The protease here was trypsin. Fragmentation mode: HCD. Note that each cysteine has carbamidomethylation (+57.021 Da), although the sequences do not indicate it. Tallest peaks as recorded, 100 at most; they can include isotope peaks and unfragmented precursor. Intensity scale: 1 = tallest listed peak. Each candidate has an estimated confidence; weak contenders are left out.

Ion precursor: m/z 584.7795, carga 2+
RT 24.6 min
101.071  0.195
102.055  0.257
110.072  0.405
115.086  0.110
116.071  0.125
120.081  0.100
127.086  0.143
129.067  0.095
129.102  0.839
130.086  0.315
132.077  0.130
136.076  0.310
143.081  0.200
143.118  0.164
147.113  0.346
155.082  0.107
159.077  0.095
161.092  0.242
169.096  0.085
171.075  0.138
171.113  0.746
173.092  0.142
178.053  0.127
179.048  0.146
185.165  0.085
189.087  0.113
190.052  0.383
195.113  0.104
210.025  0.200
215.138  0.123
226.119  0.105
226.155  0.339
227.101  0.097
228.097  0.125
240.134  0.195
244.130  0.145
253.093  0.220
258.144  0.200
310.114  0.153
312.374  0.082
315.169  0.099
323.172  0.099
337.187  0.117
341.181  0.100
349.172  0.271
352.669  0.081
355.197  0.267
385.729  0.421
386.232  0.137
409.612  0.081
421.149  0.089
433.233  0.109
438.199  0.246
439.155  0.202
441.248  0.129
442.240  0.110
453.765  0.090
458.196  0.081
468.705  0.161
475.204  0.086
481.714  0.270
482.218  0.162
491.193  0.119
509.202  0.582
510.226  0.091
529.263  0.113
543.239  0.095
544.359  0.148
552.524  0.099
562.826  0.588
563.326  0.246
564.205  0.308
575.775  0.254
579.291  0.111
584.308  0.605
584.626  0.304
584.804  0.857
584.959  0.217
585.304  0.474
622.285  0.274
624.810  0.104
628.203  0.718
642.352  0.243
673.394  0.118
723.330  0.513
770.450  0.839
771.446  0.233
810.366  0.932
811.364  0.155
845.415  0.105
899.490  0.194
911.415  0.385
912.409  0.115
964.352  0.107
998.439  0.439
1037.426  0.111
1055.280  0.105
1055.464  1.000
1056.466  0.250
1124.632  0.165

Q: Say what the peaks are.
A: 147.113 (y1 +K), 349.172 (y3 +SD), 509.202 (y4 +C), 622.285 (y5 +I), 723.330 (y6 +T), 810.366 (y7 +S), 911.415 (y8 +T), 998.439 (y9 +S), 1055.464 (y10 +G), 171.113 (b2 +LG), 258.144 (b3 +S), 129.102 (y1-18), 130.086 (y1-17), 244.130 (y2-18), 491.193 (y4-18), 240.134 (b3-18), 341.181 (b4-18), 529.263 (b6-18), 143.118 (a2), 575.775 (precursor-18^2), 811.364 (y7 13C), 1056.466 (y10 13C)

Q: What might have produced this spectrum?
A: LGSTSTICSDK (99%)

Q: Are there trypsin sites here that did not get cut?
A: It has none.